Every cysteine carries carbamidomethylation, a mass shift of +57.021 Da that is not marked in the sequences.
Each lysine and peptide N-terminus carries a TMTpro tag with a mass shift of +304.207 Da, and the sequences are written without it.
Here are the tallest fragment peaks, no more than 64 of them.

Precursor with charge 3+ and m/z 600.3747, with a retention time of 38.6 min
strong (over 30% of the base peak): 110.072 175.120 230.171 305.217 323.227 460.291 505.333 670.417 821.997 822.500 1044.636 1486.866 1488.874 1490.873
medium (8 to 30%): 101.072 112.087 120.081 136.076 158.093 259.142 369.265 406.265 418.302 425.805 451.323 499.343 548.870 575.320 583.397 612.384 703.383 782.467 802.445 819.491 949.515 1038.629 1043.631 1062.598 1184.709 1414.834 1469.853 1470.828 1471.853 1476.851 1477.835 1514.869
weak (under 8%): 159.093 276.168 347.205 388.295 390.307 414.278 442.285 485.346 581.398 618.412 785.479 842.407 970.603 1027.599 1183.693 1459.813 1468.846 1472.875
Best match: KLFVQDLATR - firm
Mods: only the fixed ones; Monoisotopic mass: 1798.0962 Da; Error: +3.4 ppm; Bond coverage: 9 of 9; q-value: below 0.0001; Protein's organism: Mus musculus; Measured neutral mass: 1798.102 Da; Residues whose order the peaks leave open: none
Fragment ions: 101.072 imm Q, 112.087 imm R-NH3, 120.081 imm F, 158.093 y(1)-NH3, 175.120 y(1), 259.142 y(2)-NH3, 276.168 y(2), 305.217 whole tag, 347.205 y(3), 369.265 b(1)²⁺, 425.805 b(2)²⁺, 442.285 y(4)-H2O, 460.291 y(4), 499.343 b(3)²⁺, 548.870 b(4)²⁺, 575.320 y(5), 670.417 b(6)²⁺, 703.383 y(6), 802.445 y(7), 949.515 y(8), 1062.598 y(9)

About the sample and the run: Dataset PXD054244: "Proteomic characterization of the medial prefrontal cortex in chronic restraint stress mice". The analysed material came from Mus musculus. Recorded for this sample: material: medial prefrontal cortex. The proteins underwent trypsin digestion. Spectra from Orbitrap Fusion Lumos.